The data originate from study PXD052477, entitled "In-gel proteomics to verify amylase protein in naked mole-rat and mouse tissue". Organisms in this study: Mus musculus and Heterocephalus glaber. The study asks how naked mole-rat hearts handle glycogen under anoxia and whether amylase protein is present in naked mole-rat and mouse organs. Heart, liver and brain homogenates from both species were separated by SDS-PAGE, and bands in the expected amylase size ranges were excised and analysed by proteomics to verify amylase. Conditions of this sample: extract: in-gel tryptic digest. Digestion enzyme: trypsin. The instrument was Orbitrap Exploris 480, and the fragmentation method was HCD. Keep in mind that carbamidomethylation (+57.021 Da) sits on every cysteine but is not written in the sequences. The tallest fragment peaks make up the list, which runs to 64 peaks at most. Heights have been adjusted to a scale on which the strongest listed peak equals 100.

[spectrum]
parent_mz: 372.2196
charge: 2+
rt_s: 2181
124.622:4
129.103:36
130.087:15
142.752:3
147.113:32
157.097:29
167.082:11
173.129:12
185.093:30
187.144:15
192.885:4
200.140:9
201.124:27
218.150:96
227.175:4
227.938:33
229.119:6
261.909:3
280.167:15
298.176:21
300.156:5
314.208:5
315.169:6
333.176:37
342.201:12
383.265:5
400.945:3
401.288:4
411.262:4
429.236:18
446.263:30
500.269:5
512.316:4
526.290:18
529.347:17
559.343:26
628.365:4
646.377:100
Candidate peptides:
1. PSLLDAK (0.99)
Calculated monoisotopic mass: 742.4225 Da | Explained intensity: 85% | Source protein: Glycine N-acyltransferase-like protein (LOC101711412, G5AP41) | Organism: Heterocephalus glaber | Measured neutral mass: 742.425 Da | Termini: one end was not made by the enzyme
Ions assigned: 646.377 [y6], 218.150 [y2], 333.176 [y3], 129.103 [y1-H2O], 147.113 [y1], 185.093 [b2], 446.263 [y4], 157.097 [a2], 201.124 [y2-NH3], 559.343 [y5], 298.176 [b3], 429.236 [y4-NH3], 526.290 [b5], 280.167 [b3-H2O], 130.087 [y1-NH3], 342.201 [internal LLD], 167.082 [b2-H2O], 200.140 [y2-H2O], 315.169 [y3-H2O], 229.119 [internal LD], 300.156 [internal LDA], 383.265 [a4], 314.208 [internal SLL], 411.262 [b4], 628.365 [y6-H2O], 227.175 [internal LL]